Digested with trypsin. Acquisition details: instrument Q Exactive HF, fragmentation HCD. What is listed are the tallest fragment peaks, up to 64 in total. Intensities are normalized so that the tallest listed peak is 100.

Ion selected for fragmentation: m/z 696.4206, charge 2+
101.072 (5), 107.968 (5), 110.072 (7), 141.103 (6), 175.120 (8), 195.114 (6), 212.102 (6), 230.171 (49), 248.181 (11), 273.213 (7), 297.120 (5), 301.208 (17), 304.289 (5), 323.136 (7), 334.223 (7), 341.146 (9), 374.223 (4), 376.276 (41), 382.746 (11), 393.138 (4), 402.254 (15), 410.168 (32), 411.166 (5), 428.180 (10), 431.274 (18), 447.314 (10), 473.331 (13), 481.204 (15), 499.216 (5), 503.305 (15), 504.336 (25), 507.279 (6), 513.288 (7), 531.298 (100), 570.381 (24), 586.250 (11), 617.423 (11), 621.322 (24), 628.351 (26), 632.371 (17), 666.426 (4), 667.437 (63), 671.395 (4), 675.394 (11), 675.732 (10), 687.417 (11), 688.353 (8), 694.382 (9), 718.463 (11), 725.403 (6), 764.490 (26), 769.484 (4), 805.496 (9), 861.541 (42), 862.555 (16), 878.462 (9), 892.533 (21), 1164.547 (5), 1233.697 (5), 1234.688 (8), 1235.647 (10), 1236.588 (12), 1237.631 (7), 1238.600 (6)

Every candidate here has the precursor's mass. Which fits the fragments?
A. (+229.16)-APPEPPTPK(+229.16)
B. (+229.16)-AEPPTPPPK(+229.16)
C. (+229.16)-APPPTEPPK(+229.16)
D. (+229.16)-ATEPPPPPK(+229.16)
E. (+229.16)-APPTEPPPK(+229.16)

Pick D, (+229.16)-ATEPPPPPK(+229.16). Matched b and y ion counts: 3 for A, 7 for B, 4 for C, 14 for D and 7 for E.

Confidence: 0.99
Assignments:
y1+: 376.276
y2+: 473.331
y3+: 570.381
y4+: 667.437
y4++: 334.223
y5+: 764.490
y5++: 382.746
y6+: 861.541
y6++: 431.274
b1+: 301.208
b2+: 402.254
b3+: 531.298
b4+: 628.351
b5+: 725.403
b3-H2O+: 513.288
a1+: 273.213
a3+: 503.305
precursor-H2O++: 687.417
internal-PP: 195.114
cleaved tag: 230.171